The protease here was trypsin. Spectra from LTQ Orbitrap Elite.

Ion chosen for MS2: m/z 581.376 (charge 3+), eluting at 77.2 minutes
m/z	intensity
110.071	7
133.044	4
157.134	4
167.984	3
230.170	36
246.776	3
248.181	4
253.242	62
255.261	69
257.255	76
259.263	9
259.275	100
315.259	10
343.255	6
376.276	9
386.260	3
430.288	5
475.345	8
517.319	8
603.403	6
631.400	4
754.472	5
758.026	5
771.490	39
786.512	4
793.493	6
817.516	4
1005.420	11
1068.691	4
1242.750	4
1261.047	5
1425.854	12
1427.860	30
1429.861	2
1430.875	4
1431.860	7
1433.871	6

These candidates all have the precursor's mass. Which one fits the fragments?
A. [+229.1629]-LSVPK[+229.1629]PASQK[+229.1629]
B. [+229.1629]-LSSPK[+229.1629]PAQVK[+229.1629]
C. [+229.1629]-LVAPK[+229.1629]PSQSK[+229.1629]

Option: B; peptide: [+229.1629]-LSSPK[+229.1629]PAQVK[+229.1629]. Matches among the b and y ions: 3 for A, 8 for B and 2 for C.

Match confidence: confident, 99%
Assignments:
* 230.170 = intact tag
* 315.259 = a1
* 343.255 = b1
* 376.276 = y1
* 430.288 = b2
* 475.345 = y2
* 517.319 = b3
* 603.403 = y3
* 754.472 = y5-NH3
* 771.490 = y5
* 1068.691 = b6